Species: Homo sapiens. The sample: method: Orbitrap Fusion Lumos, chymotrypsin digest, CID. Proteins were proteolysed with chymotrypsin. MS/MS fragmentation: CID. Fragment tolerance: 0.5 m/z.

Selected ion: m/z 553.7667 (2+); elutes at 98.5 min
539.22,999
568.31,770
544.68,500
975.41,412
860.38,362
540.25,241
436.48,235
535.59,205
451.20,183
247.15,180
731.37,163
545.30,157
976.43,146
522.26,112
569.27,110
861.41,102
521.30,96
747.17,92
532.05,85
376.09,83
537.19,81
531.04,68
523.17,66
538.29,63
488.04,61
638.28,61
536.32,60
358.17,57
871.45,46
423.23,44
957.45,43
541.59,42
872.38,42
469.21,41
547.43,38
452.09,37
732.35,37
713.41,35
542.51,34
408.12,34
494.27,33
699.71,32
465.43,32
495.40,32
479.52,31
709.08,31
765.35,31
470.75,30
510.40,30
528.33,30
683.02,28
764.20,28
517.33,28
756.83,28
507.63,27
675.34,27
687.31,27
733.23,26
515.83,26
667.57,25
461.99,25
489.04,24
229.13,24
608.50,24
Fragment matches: 247.15 (y2), 376.09 (y3), 539.22 (y4), 638.28 (y5), 469.21 (b4), 568.31 (b5), 731.37 (b6), 860.38 (b7), 975.41 (b8), 229.13 (y2-18), 358.17 (y3-18), 521.30 (y4-18), 451.20 (b4-18), 713.41 (b6-18), 957.45 (b8-18), 544.68 (p-18^2+), 452.09 (b4-18 M+1), 540.25 (y4 M+1), 569.27 (b5 M+1), 732.35 (b6 M+1), 861.41 (b7 M+1), 976.43 (b8 M+1)
Proposed sequence: EPELVYEDL (very strong, 99%)
Modified residues: none; Formula: C50H75N9O19; Mass error: +0.8 ppm; Matched intensity: 68%; From protein: Polymeric immunoglobulin receptor (PIGR, P01833); Precursor neutral mass: 1105.519 Da; Order not shown by the fragments: E1-L4